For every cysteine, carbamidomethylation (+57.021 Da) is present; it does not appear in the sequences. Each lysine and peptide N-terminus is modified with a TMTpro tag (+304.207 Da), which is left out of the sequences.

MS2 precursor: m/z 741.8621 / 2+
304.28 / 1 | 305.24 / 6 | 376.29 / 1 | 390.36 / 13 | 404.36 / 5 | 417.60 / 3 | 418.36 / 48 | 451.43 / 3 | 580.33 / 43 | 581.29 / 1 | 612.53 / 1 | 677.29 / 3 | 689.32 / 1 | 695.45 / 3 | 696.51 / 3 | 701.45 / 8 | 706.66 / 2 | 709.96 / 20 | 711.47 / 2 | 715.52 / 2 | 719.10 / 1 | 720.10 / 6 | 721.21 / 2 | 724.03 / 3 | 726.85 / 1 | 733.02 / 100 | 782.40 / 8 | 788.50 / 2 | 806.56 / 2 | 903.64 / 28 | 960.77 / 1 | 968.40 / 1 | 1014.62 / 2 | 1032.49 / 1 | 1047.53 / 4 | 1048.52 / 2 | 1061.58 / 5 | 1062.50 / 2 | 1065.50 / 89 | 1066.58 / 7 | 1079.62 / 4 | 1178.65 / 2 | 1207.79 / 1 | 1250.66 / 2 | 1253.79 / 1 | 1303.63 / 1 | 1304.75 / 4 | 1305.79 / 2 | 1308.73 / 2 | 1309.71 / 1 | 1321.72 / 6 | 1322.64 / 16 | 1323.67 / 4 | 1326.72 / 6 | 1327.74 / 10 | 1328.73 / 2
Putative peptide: IPGESDGSCTR (confidence 99%)
Modified residues: only the fixed ones
Formula: C53[13C]7H100N16[15N]2O23S
Intensity explained: 70%
Bond coverage: 4 of 10
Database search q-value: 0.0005
Neutral mass: 1481.710 Da
What each peak is: {"580.33": "y5", "695.45": "y6", "782.40": "y7", "1065.50": "y10", "418.36": "b1", "701.45": "b4", "788.50": "b5", "903.64": "b6", "677.29": "y6-H2O", "390.36": "a1", "733.02": "p-H2O++", "581.29": "y5 13C", "1066.58": "y10 13C"}

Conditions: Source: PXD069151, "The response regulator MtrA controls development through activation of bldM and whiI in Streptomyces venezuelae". The sample was obtained from Streptomyces venezuelae. The study asks how the response regulator MtrA controls development in Streptomyces venezuelae, whose deletion mutant is bald on R2YE but sporulates on MYM agar. Wild-type and mtrA deletion strains were grown on MYM or R2YE (without glucose) agar and compared by TMT-multiplexed proteomics. The sample: strain: NRRL B-65442; material: mycelium from agar colonies; time: 5 days; mixed channels: wild type and mtrA deletion, each on MYM agar and R2YE agar; genome: NZ_CP018074.1. The proteins were cleaved with trypsin. Acquired on Orbitrap Eclipse with CID. MS2 resolution: low (0.5 m/z tolerance).